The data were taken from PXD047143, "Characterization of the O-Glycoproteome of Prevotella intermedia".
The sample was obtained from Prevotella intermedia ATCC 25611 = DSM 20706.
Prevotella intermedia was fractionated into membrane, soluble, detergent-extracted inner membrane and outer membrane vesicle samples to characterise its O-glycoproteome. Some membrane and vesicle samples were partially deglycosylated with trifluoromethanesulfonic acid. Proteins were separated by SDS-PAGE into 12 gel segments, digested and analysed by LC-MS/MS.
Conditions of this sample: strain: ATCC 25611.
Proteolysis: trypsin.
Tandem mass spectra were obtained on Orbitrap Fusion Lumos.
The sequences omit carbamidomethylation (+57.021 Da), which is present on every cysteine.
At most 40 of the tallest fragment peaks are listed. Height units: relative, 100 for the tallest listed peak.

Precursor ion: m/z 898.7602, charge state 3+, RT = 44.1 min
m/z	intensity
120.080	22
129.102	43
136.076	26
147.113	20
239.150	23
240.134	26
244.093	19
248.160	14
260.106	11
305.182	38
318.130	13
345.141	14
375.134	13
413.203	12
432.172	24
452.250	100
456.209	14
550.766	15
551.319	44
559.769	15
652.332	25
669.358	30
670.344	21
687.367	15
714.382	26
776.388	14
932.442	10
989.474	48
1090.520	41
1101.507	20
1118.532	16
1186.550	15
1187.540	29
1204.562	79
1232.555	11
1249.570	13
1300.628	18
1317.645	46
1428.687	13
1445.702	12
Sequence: QKSETISTQDMQLNTGW[+31.9898]YVFGTK
Estimated confidence: 90%
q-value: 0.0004
Matched peaks:
mz,ion
120.080,b2-H2O++
129.102,y1-H2O
136.076,Imm-Y
147.113,y1
239.150,b2-H2O
240.134,b2-NH3
244.093,int. QD
248.160,y2
260.106,int. MQ
305.182,y3
318.130,int. SET
345.141,int. TQD
375.134,int. QDM
432.172,int. STQD
452.250,y4
456.209,b4-NH3
550.766,b10-H2O++
551.319,y5
559.769,b10++
669.358,b6-H2O
670.344,b6-NH3
687.367,b6
714.382,y6
932.442,y7
989.474,y8
1090.520,y9
1101.507,b10-NH3
1118.532,b10
1186.550,y10-H2O
1187.540,y10-NH3
1204.562,y10
1232.555,b11-NH3
1249.570,b11
1300.628,y11-NH3
1317.645,y11
1428.687,y12-NH3
1445.702,y12